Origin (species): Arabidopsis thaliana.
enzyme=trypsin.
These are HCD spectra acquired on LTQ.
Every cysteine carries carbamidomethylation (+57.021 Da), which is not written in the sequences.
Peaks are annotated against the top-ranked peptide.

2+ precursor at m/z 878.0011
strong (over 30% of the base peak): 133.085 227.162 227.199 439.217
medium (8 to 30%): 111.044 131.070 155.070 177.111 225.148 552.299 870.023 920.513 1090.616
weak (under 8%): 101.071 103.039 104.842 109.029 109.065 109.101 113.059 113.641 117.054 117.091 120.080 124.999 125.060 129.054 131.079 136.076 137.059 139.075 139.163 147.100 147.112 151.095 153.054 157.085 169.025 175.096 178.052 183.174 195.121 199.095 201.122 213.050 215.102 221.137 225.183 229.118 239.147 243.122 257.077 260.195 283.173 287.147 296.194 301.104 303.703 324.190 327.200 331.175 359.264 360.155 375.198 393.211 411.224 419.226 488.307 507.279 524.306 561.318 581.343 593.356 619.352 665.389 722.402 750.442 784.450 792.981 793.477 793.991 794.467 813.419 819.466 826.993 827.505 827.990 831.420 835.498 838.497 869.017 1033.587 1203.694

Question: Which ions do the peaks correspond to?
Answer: y1 147.112, y2 260.195, y3 359.264, y4 488.307, y5 619.352, y7 819.466, y8 920.513, y9 1033.587, y10 1090.616, y11 1203.694, b3 324.190, b4 439.217, b5 552.299, b6 665.389, b7 722.402, b8 835.498, y11-H2O++ 593.356, a3 296.194, a4 411.224, a5 524.306, internal-MEV 360.155, Q immonium 101.071

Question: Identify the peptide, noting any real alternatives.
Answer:
1. (-17.03)-QLVDLIGITSIMEVLK (99%)

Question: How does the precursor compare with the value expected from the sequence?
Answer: Calc. m/z 878.0023, error -1.3 ppm.

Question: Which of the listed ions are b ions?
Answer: b3, b4, b5, b6, b7 and b8.

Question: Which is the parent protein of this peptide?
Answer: SIT4 phosphatase-associated family protein (At1g30470, F4I6B2), residues 153 to 168 (other genes whose proteins hold it: 1).